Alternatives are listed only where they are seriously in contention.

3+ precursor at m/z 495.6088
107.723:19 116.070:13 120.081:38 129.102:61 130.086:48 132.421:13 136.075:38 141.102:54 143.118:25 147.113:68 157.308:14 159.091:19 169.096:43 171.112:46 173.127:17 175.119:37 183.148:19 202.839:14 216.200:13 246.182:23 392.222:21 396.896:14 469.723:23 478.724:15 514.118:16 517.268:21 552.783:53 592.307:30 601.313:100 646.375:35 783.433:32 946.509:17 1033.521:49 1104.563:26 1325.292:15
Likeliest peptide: LGLPASYHEGLTVK 0.99
Modifications: none; Formula: C68H109N17O20; Monoisotopic mass: 1483.8035 Da; Mass error: +0.7 ppm; Bonds covered: 9 of 13; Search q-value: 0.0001; Protein's organism: Aspergillus brasiliensis; Observed mass: 1483.805 Da
Ions assigned:
ion	m/z
y11^2	601.313
y1	147.113
y1-18	129.102
int(PA-28)	141.102
y10^2	552.783
y9	1033.521
y1-17	130.086
b2	171.112
int(PA)	169.096
immonium Y	136.075
y6	646.375
y7	783.433
y11-18^2	592.307
y10	1104.563
a2	143.118
y2	246.182
y7^2	392.222
y9^2	517.268
y8	946.509

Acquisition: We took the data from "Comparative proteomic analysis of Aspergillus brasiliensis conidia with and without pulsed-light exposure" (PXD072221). The sample originates from Aspergillus brasiliensis CBS 101740. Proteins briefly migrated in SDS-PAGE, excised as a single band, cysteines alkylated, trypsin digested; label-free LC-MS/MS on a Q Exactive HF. The sample: strain: CBS 101740; material: conidia; treatment: pulsed light; dose: 1.24 J/cm2. Digest: trypsin. Spectra were acquired on Q Exactive HF.